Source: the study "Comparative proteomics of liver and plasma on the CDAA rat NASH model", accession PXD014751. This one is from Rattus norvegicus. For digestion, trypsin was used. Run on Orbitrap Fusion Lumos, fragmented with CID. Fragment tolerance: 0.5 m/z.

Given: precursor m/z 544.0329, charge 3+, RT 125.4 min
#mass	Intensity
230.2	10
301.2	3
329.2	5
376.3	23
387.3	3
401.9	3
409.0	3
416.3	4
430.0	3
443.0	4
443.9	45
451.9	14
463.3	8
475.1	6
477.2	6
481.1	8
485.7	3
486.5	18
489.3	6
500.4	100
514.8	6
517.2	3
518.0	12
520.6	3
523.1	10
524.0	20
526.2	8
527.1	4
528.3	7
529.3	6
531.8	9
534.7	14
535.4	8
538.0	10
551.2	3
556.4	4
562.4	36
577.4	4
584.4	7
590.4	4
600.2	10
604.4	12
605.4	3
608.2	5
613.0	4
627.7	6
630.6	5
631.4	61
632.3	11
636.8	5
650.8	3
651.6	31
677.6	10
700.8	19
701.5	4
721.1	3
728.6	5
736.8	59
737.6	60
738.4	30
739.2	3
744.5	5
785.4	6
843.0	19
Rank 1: (tmt)-VSIK(tmt)IPASK(tmt)
Est. probability: 99%
Modified residues: a TMT 6/10/11-plex tag on the N-terminus, a TMT 6/10/11-plex tag on K4 and a TMT 6/10/11-plex tag on K9; Elemental formula: C67[13C]12H139N14[15N]3O18; Bond coverage: 6 of 8; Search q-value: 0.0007; Taxon: Rattus norvegicus; Observed mass: 1629.077 Da; Residues whose order the peaks leave open: I3-K4, P6-A7
Assigned peaks: 500.4 [b5++] | 631.4 [y4] | 443.9 [b4++] | 651.6 [y8++] | 376.3 [y1] | 632.3 [y4 13C] | 463.3 [y2] | 329.2 [b1] | 744.5 [y5] | 416.3 [b2] | 301.2 [a1]